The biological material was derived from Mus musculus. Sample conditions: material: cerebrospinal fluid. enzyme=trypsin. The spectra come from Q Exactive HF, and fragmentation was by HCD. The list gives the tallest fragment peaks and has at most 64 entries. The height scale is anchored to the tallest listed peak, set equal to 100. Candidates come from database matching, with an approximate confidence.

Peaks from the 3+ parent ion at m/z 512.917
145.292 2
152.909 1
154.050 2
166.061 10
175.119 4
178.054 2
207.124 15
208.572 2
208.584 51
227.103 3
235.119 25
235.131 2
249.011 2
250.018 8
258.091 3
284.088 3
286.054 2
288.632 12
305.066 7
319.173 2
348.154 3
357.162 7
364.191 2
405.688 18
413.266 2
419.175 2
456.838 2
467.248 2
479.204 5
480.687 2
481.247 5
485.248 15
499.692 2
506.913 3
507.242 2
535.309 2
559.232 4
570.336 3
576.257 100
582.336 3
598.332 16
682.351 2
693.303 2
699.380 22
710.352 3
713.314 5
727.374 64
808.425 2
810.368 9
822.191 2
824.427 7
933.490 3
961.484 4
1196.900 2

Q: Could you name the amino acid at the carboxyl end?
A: It is arginine (R).

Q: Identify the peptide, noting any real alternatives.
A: RAGAELEPHPC[+57.0215]SGR
Estimated probability: 0.99
Could also be: none found

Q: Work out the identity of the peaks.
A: 175.119 is y(1), 207.124 is internal-PH-28, 227.103 is internal-EP, 235.119 is internal-PH, 258.091 is internal-PC[+57.0215], 288.632 is y(5)^2, 319.173 is y(3), 348.154 is y(6)-18^2, 357.162 is y(6)^2, 364.191 is b(7)^2, 405.688 is y(7)^2, 479.204 is y(4), 481.247 is b(9)^2, 485.248 is b(5), 506.913 is p-18^3, 507.242 is p-17^3, 559.232 is y(5)-17, 570.336 is a(6), 576.257 is y(5), 598.332 is b(6), 699.380 is a(7), 710.352 is b(7)-17, 713.314 is y(6), 727.374 is b(7), 810.368 is y(7), 824.427 is b(8), 933.490 is a(9), 961.484 is b(9)

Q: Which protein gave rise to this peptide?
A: Hypocretin neuropeptide precursor (Hcrt, O55241), residues 99 to 112.

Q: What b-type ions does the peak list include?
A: b5, b6, b7, b8 and b9.